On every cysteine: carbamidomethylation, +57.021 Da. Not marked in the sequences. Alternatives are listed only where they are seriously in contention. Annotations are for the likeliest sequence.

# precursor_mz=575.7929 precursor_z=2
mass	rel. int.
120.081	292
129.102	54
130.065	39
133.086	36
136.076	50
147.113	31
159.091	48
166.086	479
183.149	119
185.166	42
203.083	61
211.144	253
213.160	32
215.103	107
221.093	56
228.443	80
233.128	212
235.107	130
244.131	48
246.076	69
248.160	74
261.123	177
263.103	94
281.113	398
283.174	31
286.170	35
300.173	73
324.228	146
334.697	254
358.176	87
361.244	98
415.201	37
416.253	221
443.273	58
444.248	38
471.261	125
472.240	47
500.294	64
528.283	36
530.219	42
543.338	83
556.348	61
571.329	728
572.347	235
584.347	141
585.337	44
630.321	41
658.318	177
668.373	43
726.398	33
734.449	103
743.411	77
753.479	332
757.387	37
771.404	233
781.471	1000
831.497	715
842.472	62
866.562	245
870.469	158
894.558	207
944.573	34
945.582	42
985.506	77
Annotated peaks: 166.086 y1, 281.113 y2, 244.131 b2, 472.240 b4, 658.318 b5, 771.404 b6, 870.469 b7, 985.506 b8, 263.103 y2-18, 444.248 a4, 630.321 a5, 743.411 a6, 842.472 a7, 528.283 internal DIWL, 120.081 immonium F, 159.091 immonium W
Putative peptide: KDDIWLVDF (very strong, 99%)
Explained intensity: 25% | Backbone bonds with an ion: 6 of 8 | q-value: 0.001 | Measured neutral mass: 1149.571 Da | Specificity: one end was not made by the enzyme | Order taken from the database: K1-D2, D3-I4

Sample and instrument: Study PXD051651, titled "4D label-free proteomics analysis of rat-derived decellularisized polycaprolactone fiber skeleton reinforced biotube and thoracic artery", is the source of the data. The sample derives from Rattus norvegicus. Decellularized scaffolds trypsin-digested; peptides separated on EASY-nLC 1000 nano-UHPLC, NSI ionization, analysed label-free (4D) on Orbitrap Exploris 480. The sample: material: decellularized polycaprolactone fiber reinforced biotube. Proteins were digested with trypsin. Acquired with HCD fragmentation.